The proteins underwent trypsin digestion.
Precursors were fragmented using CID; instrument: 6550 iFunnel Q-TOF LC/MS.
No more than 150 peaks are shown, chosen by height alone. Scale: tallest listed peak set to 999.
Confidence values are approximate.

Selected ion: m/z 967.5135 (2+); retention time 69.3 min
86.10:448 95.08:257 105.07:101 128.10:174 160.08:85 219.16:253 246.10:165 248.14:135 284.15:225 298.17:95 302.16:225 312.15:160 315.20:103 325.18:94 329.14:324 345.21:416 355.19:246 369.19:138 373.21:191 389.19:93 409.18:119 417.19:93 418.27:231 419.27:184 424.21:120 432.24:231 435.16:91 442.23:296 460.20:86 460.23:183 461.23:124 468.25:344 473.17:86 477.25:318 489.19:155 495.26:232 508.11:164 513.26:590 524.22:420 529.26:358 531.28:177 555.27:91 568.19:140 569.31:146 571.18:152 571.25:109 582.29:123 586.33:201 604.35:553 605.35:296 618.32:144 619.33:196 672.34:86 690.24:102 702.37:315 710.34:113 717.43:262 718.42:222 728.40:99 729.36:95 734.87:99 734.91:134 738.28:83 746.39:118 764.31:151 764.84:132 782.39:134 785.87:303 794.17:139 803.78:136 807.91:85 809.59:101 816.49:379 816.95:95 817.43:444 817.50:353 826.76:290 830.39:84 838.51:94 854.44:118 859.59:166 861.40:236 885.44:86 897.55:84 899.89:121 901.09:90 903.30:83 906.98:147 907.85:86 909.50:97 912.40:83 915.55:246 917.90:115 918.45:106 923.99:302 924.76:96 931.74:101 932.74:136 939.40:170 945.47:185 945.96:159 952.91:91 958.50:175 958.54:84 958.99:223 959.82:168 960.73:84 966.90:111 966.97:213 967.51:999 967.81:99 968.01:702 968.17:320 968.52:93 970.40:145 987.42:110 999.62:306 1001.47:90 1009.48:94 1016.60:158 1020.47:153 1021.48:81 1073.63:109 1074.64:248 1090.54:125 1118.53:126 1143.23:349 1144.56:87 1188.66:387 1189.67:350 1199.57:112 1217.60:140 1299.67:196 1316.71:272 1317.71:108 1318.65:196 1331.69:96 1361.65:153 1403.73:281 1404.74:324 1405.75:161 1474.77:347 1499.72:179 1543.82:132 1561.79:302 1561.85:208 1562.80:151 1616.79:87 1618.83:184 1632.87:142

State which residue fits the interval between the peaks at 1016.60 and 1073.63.
The step is 57.03; glycine (G) has residue mass 57.02 and matches it.

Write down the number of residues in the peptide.
Length: 19 residues.

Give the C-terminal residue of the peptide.
Lysine, K.

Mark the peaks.
86.10 Imm-L/I | 345.21 a(4) | 355.19 b(4)-H2O | 373.21 b(4) | 418.27 y(4) | 442.23 b(5)-H2O | 513.26 b(6)-H2O | 531.28 b(6) | 586.33 y(5)-H2O | 604.35 y(5) | 605.35 y(5) iso1 | 618.32 b(7) | 702.37 y(13)++ | 717.43 y(6) | 729.36 b(8)-NH3 | 816.49 y(7) | 816.95 y(16)++ | 817.50 y(7) iso1 | 861.40 b(9) | 897.55 y(8)-H2O | 915.55 y(8) | 923.99 y(18)++ | 958.50 precursor-H2O++ | 1001.47 b(11)-H2O | 1016.60 y(9) | 1073.63 y(10) | 1090.54 a(12) | 1118.53 b(12) | 1188.66 y(11) | 1199.57 b(13)-H2O | 1217.60 b(13) | 1299.67 y(12)-NH3 | 1316.71 y(12) | 1317.71 y(12) iso1 | 1403.73 y(13) | 1404.74 y(13) iso1 | 1405.75 y(13) iso2 | 1474.77 y(14) | 1499.72 b(15)-NH3 | 1543.82 y(15)-H2O | 1561.85 y(15) | 1632.87 y(16)

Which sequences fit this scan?
STIASASQDGTVVIWTVAK
Certainty: firm